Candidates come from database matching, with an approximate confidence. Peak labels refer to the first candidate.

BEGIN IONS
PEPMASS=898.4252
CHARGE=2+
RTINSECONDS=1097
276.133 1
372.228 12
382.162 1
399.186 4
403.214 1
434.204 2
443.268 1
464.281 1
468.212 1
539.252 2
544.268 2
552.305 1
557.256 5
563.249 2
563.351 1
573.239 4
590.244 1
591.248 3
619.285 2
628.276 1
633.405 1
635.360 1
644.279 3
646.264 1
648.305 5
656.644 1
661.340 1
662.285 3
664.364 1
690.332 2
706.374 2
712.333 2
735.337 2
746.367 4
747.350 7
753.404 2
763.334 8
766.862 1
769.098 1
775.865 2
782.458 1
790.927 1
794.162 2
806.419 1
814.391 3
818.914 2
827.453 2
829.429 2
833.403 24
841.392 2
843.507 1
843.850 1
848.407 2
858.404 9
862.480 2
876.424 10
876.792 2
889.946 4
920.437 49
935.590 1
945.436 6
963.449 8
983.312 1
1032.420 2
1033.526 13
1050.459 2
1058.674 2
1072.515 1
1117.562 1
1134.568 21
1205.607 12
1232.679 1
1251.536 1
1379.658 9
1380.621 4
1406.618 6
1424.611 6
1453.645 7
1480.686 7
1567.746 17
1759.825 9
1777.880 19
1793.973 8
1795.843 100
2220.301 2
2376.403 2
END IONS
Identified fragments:
372.228 → y3
443.268 → y4
746.367 → y7
833.403 → y8
920.437 → y9
1033.526 → y10
1134.568 → y11
1205.607 → y12
1379.658 → y13
690.332 → y13 2+
1480.686 → y14
1567.746 → y15
591.248 → b5
662.285 → b6
763.334 → b7
876.424 → b8
963.449 → b9
1424.611 → b14
775.865 → y15-NH3 2+
399.186 → b4-H2O
573.239 → b5-H2O
644.279 → b6-H2O
858.404 → b8-H2O
945.436 → b9-H2O
1406.618 → b14-H2O
563.249 → a5
735.337 → a7
1795.843 → precursor
Peptide: DISTC[+71.0371]ATLSSSDTAPQK
Conf.: fairly confident
Modified residues: propionamide on C5 | Elemental formula: C72H122N20O31S | Calculated monoisotopic mass: 1794.8306 Da | Precursor error: +2.9 ppm | Backbone bonds with an ion: 11 of 16 | Neutral mass: 1794.836 Da

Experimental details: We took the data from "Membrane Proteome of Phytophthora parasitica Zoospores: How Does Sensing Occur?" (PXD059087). The specimen is from Phytophthora nicotianae. Digestion: trypsin. Spectra were acquired on timsTOF Pro.